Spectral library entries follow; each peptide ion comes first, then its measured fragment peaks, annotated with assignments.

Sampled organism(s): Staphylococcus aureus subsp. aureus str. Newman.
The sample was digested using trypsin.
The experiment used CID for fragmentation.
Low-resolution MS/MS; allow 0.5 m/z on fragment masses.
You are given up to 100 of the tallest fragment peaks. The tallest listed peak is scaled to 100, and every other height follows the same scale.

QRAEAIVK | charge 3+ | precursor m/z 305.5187
-----
m/z 110.1: 1
m/z 120.1: 2
m/z 129.0: 3
m/z 130.1: 2
m/z 143.1: 1
m/z 147.0: 3 [y1]
m/z 157.1: 1
m/z 175.1: 2
m/z 180.1: 3
m/z 190.2: 1
m/z 205.1: 1
m/z 215.0: 3
m/z 215.6: 3 [y4^2]
m/z 220.5: 1
m/z 223.0: 2
m/z 228.2: 1
m/z 229.2: 2
m/z 231.0: 2
m/z 234.4: 6
m/z 237.1: 1
m/z 243.1: 4
m/z 245.0: 5
m/z 246.0: 30 [y2]
m/z 247.0: 6
m/z 251.2: 2
m/z 260.3: 1
m/z 261.1: 3
m/z 262.1: 2
m/z 263.3: 2
m/z 264.0: 4
m/z 270.2: 4
m/z 277.1: 2
m/z 278.6: 4
m/z 283.1: 2
m/z 284.4: 1
m/z 285.0: 1
m/z 287.0: 3
m/z 288.0: 5
m/z 290.2: 2
m/z 293.7: 14
m/z 296.1: 4
m/z 296.8: 3
m/z 299.6: 100 [parent-H2O^3]
m/z 312.6: 4
m/z 321.2: 1
m/z 326.5: 2
m/z 335.3: 2
m/z 339.3: 1
m/z 345.3: 1
m/z 359.2: 12 [y3]
m/z 360.3: 1 [y3 M+1]
m/z 375.8: 2
m/z 384.6: 3
m/z 385.6: 2
m/z 393.8: 4 [y7^2]
m/z 405.1: 2
m/z 406.2: 1
m/z 428.3: 1
m/z 430.3: 6 [y4]
m/z 440.5: 2
m/z 449.3: 96
m/z 457.4: 2
m/z 462.2: 2
m/z 468.2: 5
m/z 472.4: 3
m/z 485.3: 1
m/z 521.3: 3
m/z 539.4: 4
m/z 556.4: 2 [b5]
m/z 652.5: 1
m/z 669.4: 1
-----
Conf.: 99%